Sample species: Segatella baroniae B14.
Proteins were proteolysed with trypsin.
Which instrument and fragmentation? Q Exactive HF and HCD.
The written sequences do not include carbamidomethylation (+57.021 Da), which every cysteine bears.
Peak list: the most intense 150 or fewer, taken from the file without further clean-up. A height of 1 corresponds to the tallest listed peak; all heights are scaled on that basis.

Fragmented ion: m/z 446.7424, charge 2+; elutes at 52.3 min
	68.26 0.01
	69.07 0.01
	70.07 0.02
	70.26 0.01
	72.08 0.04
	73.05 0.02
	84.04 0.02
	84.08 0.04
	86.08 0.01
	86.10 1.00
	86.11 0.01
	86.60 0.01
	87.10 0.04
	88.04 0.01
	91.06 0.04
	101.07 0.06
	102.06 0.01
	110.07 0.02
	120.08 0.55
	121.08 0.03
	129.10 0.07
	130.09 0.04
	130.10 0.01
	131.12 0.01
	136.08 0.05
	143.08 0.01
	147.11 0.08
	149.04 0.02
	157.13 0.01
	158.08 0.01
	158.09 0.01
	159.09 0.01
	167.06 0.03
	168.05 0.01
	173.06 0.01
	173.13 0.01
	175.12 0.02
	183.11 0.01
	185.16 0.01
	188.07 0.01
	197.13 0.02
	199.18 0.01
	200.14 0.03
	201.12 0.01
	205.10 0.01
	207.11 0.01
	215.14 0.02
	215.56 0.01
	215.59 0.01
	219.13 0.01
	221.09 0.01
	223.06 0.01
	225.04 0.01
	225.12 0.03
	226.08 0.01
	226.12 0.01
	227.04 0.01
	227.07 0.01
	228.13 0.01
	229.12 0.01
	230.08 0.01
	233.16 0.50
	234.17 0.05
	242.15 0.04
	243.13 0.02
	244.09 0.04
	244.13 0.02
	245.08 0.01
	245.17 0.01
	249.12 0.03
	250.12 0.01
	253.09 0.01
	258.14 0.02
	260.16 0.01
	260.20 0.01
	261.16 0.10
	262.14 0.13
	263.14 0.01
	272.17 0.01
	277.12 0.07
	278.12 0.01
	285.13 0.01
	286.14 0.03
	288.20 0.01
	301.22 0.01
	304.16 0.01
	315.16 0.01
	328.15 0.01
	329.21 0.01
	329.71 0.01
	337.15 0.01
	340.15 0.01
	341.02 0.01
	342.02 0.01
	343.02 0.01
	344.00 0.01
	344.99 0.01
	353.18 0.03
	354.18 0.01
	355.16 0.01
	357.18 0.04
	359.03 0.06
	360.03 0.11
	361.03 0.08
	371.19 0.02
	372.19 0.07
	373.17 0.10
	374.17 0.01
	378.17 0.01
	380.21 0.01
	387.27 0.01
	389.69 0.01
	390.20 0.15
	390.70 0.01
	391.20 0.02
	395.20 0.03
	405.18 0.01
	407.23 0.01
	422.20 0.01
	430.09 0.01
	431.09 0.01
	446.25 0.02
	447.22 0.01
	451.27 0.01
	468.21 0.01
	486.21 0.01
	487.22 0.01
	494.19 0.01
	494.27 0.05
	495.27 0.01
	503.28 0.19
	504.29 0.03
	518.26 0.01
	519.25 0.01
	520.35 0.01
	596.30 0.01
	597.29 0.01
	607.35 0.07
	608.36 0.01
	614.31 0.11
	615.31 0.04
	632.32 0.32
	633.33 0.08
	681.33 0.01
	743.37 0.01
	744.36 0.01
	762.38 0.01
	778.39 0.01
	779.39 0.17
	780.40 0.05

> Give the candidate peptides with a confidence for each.
#1 LFELQDK 0.99

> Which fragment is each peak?
84.04 is imm(E-18); 84.08 is imm(K-17); 86.10 is imm(L/I); 87.10 is imm(L/I) iso1; 88.04 is imm(D); 101.07 is imm(Q); 102.06 is imm(E); 120.08 is imm(F); 121.08 is imm(F) iso1; 129.10 is y_1-18; 130.09 is y_1-17; 130.10 is y_1-18 iso1; 147.11 is y_1; 215.14 is int(EL-28); 225.12 is int(EL-18); 233.16 is a_2; 234.17 is a_2 iso1; 242.15 is int(LQ); 243.13 is int(EL); 244.09 is int(QD); 244.13 is y_2-18; 249.12 is int(FE-28); 261.16 is b_2; 262.14 is y_2; 263.14 is y_2 iso1; 277.12 is int(FE); 278.12 is int(FE) iso1; 353.18 is int(ELQ-18); 357.18 is int(LQD); 371.19 is int(ELQ); 372.19 is b_3-18; 373.17 is y_3-17; 374.17 is y_3-17 iso1; 390.20 is b_3; 391.20 is b_3 iso1; 503.28 is b_4; 504.29 is b_4 iso1; 518.26 is int(FELQ); 614.31 is b_5-17; 615.31 is b_5-17 iso1; 632.32 is y_5; 633.33 is y_5 iso1; 779.39 is y_6; 780.40 is y_6 iso1

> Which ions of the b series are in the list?
b2, b3 and b4.

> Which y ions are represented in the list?
y1, y2, y5 and y6.

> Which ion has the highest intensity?
m/z 86.10 is assigned as imm(L/I), that is, the immonium ion of leucine or isoleucine.